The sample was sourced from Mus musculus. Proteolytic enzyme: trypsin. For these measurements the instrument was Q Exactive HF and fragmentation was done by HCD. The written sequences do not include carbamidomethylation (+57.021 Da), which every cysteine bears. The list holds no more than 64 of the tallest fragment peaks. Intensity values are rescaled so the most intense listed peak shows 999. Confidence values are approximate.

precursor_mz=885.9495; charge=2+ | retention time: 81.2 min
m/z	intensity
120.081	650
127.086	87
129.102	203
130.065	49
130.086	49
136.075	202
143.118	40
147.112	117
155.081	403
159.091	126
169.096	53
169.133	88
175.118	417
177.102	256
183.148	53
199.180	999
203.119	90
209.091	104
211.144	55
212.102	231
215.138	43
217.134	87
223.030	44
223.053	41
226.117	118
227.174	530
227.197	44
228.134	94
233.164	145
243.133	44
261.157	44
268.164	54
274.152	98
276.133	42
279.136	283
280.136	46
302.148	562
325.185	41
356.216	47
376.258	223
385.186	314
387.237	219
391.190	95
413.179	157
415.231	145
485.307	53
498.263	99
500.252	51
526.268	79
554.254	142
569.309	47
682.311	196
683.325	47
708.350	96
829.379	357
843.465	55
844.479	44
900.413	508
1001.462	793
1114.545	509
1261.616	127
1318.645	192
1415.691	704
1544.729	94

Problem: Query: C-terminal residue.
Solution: Residue: arginine (R).

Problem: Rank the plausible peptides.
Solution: LIEPGFLTAFQYSER, confident, 99%

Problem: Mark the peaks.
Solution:
F immonium	120.081
int PG-CO	127.086
Y immonium	136.075
int PG	155.081
y(1)	175.118
a(2)	199.180
int LT	215.138
b(2)	227.174
int FL-CO	233.164
int IE	243.133
int FL	261.157
int FQ	276.133
int PGF	302.148
b(3)	356.216
y(3)	391.190
int PGFL	415.231
y(4)	554.254
y(5)	682.311
y(12)^2	708.350
y(6)	829.379
y(7)	900.413
y(8)	1001.462
y(9)	1114.545
y(10)	1261.616
y(11)	1318.645
y(12)	1415.691
y(13)	1544.729